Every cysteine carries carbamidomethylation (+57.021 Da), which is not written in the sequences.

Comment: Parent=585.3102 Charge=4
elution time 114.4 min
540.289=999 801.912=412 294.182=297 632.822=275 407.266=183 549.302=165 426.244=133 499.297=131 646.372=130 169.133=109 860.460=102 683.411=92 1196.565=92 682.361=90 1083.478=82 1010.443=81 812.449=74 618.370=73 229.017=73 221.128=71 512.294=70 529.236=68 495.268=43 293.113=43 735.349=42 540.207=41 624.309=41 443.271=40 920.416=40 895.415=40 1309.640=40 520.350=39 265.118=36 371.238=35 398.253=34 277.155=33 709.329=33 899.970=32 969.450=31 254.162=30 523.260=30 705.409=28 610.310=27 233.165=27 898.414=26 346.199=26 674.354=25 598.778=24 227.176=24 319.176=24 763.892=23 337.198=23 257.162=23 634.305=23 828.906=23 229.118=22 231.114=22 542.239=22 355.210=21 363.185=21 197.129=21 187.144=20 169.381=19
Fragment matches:
b5 540.289
y13^2+ 801.912
y2 294.182
b12^2+ 632.822
y3 407.266
b4 426.244
int. PV-CO 169.133
y5 683.411
b13^2+ 682.361
y6 812.449
a5 512.294
int. YE 293.113
b12-NH3^2+ 624.309
y4 520.350
int. YE-CO 265.118
a4 398.253
y2-NH3 277.155
y15^2+ 899.970
b2 254.162
b5-NH3 523.260
int. II 227.176
b6^2+ 319.176
b14^2+ 763.892
b3-H2O 337.198
b3 355.210
int. PV 197.129
Hits:
- RPTANPVAARDDVYEYIIFK, probability 0.99
Molecular formula: C107H164N28O31
Theoretical neutral mass: 2337.2117 Da
Mass error: -0.0 ppm
Backbone bonds with an ion: 13 of 19
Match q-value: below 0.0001
Protein: Protein LSM14 homolog car-1 (car-1, Q9XW17)
Location: 49-68
Neutral mass: 2337.212 Da
Order not fixed by the main ion series: R1-P2, A8-D12, F19-K20
Probable second peptide in the scan: RTIQFVDWCPTGFK, 3+, precursor 585.63. Ions: b3 371.238, b4 499.297, y5 549.302, b5 646.372, b7 860.460, y7 895.415, y8 1010.443

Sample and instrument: The biological source of the sample is Caenorhabditis elegans. Young adult worms sonicated in PTS buffer; biotinylated proteins enriched on streptavidin agarose; reduced, alkylated, trypsin digested, detergent removed, C18 desalted. Sample details: material: whole animals, neuronal proteins labelled by TurboID; genotype: pan-neuronal pkc-1(A160E) gain of function; pan-neuronal TurboID; time: young adult; extract: streptavidin-enriched proteins, total peptides. The peptides come from proteins digested with trypsin. Acquired on Q Exactive HF with HCD.